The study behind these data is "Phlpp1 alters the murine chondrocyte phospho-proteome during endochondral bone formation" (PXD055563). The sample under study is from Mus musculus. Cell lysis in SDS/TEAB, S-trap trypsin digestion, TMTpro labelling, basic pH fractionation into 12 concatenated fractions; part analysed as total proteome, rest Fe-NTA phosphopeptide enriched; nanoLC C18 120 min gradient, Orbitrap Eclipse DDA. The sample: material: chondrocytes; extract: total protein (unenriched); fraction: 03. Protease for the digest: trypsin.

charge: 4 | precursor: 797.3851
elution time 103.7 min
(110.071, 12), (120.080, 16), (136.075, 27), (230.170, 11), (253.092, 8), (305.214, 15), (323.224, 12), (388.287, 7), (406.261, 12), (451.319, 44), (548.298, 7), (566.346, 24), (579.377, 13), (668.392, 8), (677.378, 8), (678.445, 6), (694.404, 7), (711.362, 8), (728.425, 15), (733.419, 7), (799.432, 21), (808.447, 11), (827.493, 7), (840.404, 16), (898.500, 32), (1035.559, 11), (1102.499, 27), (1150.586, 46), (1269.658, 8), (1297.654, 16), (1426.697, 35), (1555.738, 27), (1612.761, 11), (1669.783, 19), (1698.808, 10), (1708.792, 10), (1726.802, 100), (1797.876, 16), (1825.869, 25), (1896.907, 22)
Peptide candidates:
#1 (tmtpro)-VTYMVHDFEEGGGVAMGMYNQDK(tmtpro) | 98%
Mass error: -0.1 ppm | Protein: Isocitrate dehydrogenase [NADP] cytoplasmic (Idh1, O88844) | Position in protein: 165-187 | Protein's organism: Mus musculus
Peak assignments: y1 451.319; y2 566.346; y3 694.404; y4 808.447; b3 668.392; b4 799.432; b5 898.500; b6 1035.559; b7 1150.586; b8 1297.654; b9 1426.697; b10 1555.738; b11 1612.761; b12 1669.783; b13 1726.802; b14 1825.869; b15 1896.907; y3-NH3 677.378; b13-H2O 1708.792; a8 1269.658; a13 1698.808; a14 1797.876; int HD 253.092; imm(H) 110.071; imm(F) 120.080; imm(Y) 136.075; cleaved tag 305.214
Likely interfering peptide: (tmtpro)-DAGYEFDIC(cam)FTSVQK(tmtpro), charge 3, m/z 796.74; its peaks: b3 548.298; y2 579.377; y3 678.445; b4 711.362; b5 840.404; b7 1102.499